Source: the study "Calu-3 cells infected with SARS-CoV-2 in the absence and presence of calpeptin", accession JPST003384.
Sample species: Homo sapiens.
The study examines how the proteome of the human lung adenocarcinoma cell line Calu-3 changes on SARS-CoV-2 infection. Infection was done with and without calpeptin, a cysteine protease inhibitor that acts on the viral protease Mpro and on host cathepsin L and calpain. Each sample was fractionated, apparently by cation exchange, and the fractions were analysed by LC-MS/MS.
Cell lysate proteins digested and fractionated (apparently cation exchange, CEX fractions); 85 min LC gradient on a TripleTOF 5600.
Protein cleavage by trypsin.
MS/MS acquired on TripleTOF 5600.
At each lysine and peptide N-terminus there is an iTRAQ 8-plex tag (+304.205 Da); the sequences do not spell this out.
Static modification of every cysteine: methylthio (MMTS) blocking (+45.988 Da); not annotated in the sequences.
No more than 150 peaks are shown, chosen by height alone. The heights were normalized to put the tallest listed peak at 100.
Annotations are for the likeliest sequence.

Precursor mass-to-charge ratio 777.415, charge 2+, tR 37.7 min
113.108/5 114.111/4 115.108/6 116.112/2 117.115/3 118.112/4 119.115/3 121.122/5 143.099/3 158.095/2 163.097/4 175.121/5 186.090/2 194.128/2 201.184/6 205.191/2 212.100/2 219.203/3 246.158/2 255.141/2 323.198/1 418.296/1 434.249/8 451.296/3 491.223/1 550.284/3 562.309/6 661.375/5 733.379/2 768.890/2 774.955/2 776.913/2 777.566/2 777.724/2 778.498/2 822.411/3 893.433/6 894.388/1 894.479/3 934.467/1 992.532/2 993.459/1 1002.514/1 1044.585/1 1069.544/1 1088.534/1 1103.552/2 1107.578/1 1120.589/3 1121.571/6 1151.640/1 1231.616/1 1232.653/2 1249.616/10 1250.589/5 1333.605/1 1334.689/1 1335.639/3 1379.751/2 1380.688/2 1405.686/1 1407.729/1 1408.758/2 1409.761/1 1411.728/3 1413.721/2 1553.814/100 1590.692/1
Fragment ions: 175.121: y1, 822.411: y7, 893.433: y8, 992.532: y9, 1120.589: y10, 434.249: b1, 562.309: b2, 661.375: b3, 158.095: y1-NH3, 1103.552: y10-NH3, 1232.653: b9-H2O, 768.890: p-NH3++, 1553.814: p, 113.108: tag reporter, 114.111: tag reporter, 115.108: tag reporter, 116.112: tag reporter, 117.115: tag reporter, 118.112: tag reporter, 119.115: tag reporter, 121.122: tag reporter
Likeliest peptide: EQVANSAFVER, 99%
Modifications: only the fixed ones | Chemical formula: C60[13C]7H108N19[15N]O22 | Monoisotopic mass: 1552.8152 Da | Matched intensity: 64% | Observed mass: 1552.815 Da